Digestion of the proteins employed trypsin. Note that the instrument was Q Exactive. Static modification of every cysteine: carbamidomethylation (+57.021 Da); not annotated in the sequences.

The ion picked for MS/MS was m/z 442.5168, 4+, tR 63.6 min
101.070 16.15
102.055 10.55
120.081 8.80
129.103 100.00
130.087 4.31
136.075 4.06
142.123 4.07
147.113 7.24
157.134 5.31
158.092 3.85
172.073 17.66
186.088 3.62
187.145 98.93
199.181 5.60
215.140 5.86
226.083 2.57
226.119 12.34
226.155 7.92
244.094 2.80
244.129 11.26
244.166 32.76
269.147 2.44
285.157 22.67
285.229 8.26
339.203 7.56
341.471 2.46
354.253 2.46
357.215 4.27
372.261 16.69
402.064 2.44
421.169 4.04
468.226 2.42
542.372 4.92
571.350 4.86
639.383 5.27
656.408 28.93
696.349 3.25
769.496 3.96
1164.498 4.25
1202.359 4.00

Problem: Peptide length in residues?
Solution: The peptide has 16 residues.

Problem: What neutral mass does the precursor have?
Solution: Mass (neutral) 1766.038 Da, computed as (m/z − 1.00728) × 4.

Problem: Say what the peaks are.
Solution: y1 at 147.113; y2 at 244.166; y3 at 372.261; y5 at 542.372; y6 at 656.408; y7 at 769.496; b2 at 215.140; b5 at 571.350; y1-H2O at 129.103; y1-NH3 at 130.087; y2-H2O at 226.155; y3-H2O at 354.253; y6-NH3 at 639.383; a2 at 187.145; int. NA-CO at 158.092; int. NG at 172.073; int. NA at 186.088; int. EN-H2O at 226.083; int. EN at 244.094; int. DK at 244.129; int. ING at 285.157; int. LDK at 357.215; E immonium at 102.055

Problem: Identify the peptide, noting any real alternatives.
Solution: TLDKLIENAINGIKPK
Certainty: 99%

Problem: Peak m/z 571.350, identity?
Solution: m/z 571.350 is b5: the first 5 residues (TLDKL), charge 1+.

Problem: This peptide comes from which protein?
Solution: Lipoprotein (FUT82_13800, A0A0B7GT51, Treponema phagedenis), residues 170 to 185.

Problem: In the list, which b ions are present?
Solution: b2 and b5.